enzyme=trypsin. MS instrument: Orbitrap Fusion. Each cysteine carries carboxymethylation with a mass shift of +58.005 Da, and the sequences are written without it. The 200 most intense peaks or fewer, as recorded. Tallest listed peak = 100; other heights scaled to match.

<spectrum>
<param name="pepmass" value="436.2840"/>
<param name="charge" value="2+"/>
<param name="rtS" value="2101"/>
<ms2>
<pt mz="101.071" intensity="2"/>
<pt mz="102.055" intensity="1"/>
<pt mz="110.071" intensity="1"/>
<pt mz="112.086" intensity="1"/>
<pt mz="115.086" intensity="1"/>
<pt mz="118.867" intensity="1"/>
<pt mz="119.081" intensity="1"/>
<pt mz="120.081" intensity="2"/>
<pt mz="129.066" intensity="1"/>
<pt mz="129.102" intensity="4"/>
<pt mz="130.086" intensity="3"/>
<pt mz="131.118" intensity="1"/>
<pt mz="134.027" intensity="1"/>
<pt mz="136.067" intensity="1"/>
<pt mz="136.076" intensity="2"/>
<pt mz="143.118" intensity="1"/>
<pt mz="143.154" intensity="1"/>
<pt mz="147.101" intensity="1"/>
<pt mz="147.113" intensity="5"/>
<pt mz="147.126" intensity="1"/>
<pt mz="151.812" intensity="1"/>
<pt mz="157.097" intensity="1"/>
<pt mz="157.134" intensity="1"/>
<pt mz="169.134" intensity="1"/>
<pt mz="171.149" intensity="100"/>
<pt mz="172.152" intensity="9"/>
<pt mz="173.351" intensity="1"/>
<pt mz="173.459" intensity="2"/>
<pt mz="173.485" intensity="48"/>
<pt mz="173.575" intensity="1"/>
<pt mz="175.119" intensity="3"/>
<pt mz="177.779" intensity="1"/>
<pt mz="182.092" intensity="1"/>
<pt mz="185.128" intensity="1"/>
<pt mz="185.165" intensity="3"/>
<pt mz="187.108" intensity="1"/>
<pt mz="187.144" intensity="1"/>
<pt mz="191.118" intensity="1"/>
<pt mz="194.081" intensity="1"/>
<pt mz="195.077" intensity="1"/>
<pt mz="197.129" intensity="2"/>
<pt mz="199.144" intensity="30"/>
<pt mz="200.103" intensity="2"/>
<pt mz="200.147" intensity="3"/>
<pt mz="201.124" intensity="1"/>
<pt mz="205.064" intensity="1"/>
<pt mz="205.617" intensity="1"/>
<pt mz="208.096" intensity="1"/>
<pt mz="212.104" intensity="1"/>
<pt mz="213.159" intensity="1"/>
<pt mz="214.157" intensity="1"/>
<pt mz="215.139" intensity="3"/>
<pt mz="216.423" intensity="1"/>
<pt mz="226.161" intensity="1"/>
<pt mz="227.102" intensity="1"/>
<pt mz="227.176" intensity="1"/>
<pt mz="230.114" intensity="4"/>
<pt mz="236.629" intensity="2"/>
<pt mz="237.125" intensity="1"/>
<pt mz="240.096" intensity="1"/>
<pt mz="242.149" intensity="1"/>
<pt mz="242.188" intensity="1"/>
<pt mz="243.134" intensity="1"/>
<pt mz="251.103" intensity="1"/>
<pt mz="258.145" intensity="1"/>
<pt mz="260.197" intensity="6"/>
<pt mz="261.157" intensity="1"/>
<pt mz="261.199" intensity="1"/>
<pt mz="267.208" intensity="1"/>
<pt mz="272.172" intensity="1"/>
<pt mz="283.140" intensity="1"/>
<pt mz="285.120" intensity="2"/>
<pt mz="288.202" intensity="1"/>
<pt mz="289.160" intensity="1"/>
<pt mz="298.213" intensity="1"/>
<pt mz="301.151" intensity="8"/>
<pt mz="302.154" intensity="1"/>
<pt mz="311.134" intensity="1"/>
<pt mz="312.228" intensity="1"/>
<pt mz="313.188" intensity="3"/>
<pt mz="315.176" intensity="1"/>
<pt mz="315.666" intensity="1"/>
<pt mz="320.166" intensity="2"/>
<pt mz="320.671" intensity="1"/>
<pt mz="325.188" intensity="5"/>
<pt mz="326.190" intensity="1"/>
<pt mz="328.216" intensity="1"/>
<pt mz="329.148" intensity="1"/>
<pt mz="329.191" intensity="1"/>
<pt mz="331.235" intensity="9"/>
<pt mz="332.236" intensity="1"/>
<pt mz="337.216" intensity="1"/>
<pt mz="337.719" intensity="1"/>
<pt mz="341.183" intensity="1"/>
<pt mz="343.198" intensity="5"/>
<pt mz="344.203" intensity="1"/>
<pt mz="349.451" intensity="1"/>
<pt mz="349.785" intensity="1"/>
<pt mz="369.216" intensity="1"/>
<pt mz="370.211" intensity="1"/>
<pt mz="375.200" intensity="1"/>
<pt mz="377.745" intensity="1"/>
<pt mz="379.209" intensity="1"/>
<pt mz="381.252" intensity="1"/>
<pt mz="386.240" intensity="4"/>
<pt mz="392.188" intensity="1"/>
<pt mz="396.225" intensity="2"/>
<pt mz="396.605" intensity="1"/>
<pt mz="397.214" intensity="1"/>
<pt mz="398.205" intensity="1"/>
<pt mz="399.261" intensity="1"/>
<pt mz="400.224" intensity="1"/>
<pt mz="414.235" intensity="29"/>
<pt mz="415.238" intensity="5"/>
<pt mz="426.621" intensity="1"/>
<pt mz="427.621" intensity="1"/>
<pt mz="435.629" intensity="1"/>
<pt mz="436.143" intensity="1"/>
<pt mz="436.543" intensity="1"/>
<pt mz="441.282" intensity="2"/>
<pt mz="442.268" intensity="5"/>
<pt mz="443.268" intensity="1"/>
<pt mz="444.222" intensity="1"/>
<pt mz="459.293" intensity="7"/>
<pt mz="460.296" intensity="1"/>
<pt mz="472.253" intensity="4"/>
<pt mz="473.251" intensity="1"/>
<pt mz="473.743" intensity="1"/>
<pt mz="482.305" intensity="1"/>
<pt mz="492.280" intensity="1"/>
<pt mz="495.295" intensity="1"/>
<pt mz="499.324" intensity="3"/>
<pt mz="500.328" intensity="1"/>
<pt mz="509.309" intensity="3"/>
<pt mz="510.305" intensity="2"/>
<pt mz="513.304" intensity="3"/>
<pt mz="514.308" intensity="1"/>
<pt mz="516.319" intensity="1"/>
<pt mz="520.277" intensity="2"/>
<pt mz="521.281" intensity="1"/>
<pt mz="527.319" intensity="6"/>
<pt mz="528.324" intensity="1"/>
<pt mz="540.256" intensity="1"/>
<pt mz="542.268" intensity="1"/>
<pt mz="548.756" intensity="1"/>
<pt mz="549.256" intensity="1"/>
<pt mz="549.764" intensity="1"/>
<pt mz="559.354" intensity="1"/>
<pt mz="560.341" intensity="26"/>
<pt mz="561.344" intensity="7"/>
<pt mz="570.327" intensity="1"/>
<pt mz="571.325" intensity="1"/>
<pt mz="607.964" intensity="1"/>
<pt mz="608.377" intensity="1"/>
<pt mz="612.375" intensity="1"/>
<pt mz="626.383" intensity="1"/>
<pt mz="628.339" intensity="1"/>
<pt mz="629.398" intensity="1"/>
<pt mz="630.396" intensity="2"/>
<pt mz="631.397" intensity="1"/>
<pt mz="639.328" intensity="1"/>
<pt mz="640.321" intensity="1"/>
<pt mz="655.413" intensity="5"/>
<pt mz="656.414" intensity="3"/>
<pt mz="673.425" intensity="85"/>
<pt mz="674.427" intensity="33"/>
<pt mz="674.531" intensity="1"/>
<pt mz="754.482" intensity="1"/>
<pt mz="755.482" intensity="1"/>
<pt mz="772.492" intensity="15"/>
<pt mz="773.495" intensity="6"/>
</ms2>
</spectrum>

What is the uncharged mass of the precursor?
From (m/z − 1.00728) × 2 we get 870.553 Da.

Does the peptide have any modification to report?
No, there is none to report.

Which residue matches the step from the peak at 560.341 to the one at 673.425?
A difference of 113.084 is observed; it matches leucine or isoleucine (L/I), residue mass 113.084.

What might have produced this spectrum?
VVLTQAIK - confident, 99%

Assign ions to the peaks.
101.071 (imm Q); 129.102 (y1-H2O); 130.086 (y1-NH3); 147.113 (y1); 157.134 (internal-AI-CO); 171.149 (a2); 172.152 (a2 iso1); 185.128 (internal-AI); 185.165 (internal-VL-CO); 187.144 (internal-LT-CO); 197.129 (internal-LT-H2O); 199.144 (b2); 200.103 (internal-QA); 200.147 (b2 iso1); 212.104 (internal-TQ-H2O); 213.159 (internal-VL); 215.139 (internal-LT); 230.114 (internal-TQ); 242.188 (y2-H2O); 260.197 (y2); 261.199 (y2 iso1); 283.140 (internal-TQA-H2O); 301.151 (internal-TQA); 302.154 (internal-TQA iso1); 312.228 (b3); 313.188 (internal-QAI); 325.188 (internal-LTQ-H2O); 326.190 (internal-LTQ-H2O iso1); 331.235 (y3); 332.236 (y3 iso1); 337.216 (y6++); 337.719 (y6++ iso1); 343.198 (internal-LTQ); 344.203 (internal-LTQ iso1); 377.745 (y7-H2O++); 414.235 (internal-LTQA); 415.238 (internal-LTQA iso1); 441.282 (y4-H2O); 442.268 (y4-NH3); 443.268 (y4-NH3 iso1); 459.293 (y4); 460.296 (y4 iso1); 560.341 (y5); 561.344 (y5 iso1); 612.375 (b6); 655.413 (y6-H2O); 656.414 (y6-H2O iso1); 673.425 (y6); 674.427 (y6 iso1); 754.482 (y7-H2O); 755.482 (y7-H2O iso1); 772.492 (y7); 773.495 (y7 iso1)